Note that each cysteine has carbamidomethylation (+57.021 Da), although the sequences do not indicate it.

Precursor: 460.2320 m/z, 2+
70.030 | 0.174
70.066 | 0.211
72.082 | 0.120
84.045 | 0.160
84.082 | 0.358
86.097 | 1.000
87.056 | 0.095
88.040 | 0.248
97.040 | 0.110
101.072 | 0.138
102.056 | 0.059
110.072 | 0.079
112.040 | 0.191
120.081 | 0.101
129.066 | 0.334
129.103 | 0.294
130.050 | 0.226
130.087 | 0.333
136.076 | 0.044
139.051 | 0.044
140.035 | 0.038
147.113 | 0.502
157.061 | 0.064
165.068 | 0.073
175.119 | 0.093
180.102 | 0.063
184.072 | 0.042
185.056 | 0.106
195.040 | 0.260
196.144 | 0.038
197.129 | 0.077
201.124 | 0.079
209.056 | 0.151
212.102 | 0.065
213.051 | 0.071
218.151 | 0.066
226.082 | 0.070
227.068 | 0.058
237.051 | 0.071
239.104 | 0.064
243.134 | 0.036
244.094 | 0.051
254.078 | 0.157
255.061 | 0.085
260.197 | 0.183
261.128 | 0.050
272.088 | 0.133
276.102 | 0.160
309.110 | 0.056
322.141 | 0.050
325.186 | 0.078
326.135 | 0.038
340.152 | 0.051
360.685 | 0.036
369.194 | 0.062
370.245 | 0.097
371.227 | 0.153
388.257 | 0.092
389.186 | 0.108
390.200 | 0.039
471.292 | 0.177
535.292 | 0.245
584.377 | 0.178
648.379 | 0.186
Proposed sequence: [Acetyl]-NDLM[Oxidation]QLK (fairly high, 85%)
Formula: C38H66N10O14S
Precursor error: +1.5 ppm
From protein: Calcium-binding and coiled-coil domain-containing protein 1 (CALCOCO1, Q9P1Z2)
Position in protein: 161-167
Species: Homo sapiens
Measured neutral mass: 918.449 Da
Stretches of unproven order: none
Assignments: immonium L/I 86.097, y1 147.113, immonium K-NH3 84.082, a1 129.066, y1-NH3 130.087, y1-H2O 129.103, immonium D 88.040, y4 535.292, y5 648.379, y2 260.197, y5-CH4SO 584.377, y4-CH4SO 471.292, immonium Q-NH3 84.045, b2-H2O 254.078, y3-NH3 371.227, immonium Q 101.072, b2 272.088, int LM[Oxidation]Q 389.186, y3-H2O 370.245, immonium N 87.056, y3 388.257, b2-NH3 255.061, b1 157.061, a2 244.094

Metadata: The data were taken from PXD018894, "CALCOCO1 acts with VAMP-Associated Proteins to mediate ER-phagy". Sample source (organism): Homo sapiens. The sample: strain: Flp-In T-REx HEK293; material: cell lysate; genotype: stable expression of EGFP-CALCOCO1; treatment: bait: EGFP-CALCOCO1; extract: GFP immunoprecipitate. The protease used was trypsin. MS/MS on Q Exactive, fragmentation by HCD.